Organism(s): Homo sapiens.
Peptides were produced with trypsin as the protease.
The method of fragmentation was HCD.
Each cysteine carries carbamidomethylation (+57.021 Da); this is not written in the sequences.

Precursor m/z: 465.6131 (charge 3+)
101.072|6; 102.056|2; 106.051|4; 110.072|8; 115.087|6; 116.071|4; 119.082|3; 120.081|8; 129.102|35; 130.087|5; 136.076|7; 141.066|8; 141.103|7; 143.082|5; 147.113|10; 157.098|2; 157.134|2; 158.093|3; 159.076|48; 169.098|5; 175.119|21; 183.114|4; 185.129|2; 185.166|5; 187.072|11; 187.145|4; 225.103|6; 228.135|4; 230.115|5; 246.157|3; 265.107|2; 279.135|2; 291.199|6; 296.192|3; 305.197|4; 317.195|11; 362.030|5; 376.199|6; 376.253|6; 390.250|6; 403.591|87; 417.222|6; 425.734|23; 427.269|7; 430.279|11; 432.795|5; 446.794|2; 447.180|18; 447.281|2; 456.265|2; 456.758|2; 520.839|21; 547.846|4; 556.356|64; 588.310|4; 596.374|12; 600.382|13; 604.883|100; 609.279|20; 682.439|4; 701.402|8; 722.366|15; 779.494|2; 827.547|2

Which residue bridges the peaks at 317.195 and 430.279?
A residue mass of 113.084, that of leucine or isoleucine (L/I), matches the observed gap of 113.084.

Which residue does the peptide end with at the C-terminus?
Arginine (R)

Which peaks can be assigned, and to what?
y1 = 175.119, y2 = 246.157, y3 = 317.195, y4 = 430.279, y6 = 600.382, y8 = 827.547, y10^2 = 520.839, y11^2 = 556.356, y12^2 = 604.883, y12^3 = 403.591, y13^3 = 427.269, b2 = 187.072, y1-NH3 = 158.093, y11-NH3^2 = 547.846, y12-NH3^2 = 596.374, a2 = 159.076, internal-AA-CO = 115.087, internal-VG-CO = 129.102, internal-AP-CO = 141.103, internal-AA = 143.082, internal-VG = 157.098, internal-IA-CO = 157.134, internal-AP = 169.098, internal-IA = 185.129

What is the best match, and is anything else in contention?
DAPAGRKVGLIAAR
Est. probability: 99%